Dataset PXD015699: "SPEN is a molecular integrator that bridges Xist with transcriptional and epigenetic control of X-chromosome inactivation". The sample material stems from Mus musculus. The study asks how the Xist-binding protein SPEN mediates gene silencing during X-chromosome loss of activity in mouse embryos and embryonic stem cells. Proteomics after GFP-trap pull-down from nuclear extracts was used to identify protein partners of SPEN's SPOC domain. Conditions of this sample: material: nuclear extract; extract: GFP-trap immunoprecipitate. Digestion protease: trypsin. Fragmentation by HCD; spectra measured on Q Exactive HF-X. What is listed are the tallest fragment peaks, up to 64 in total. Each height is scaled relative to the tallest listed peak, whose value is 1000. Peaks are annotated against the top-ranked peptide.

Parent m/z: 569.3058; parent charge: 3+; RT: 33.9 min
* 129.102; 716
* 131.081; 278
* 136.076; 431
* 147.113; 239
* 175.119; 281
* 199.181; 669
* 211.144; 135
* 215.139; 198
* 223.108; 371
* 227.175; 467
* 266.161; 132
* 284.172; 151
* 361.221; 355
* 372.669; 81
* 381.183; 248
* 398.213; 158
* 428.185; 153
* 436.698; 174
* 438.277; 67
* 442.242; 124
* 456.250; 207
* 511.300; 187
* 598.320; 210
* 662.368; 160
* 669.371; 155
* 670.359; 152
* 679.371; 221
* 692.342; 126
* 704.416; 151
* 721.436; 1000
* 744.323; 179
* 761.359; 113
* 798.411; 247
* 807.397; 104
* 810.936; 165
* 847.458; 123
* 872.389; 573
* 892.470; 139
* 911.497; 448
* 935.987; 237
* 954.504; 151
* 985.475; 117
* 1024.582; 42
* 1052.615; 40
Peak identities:
721.436 → y6
129.102 → y1-H2O
199.181 → int LL-CO
872.389 → b7
227.175 → int LL
136.076 → Y immonium
361.221 → y6 2+
147.113 → y1
511.300 → y4
436.698 → b7 2+
398.213 → y3
428.185 → b7-NH3 2+
284.172 → y2
211.144 → int IP
266.161 → b2
985.475 → b8
372.669 → b6 2+
Plausible peptides:
1) KHYEDAQIPLLNHK [99%]
Modifications: none
Precursor mass error: +0.5 ppm
Share of listed intensity explained: 54%
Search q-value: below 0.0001
Protein: Ubiquitin carboxyl-terminal hydrolase 3 (Usp3, Q91W36)
Species: Mus musculus
Observed mass: 1704.896 Da
Residues whose order the peaks leave open: K1-H2, Y3-A6, P9-L10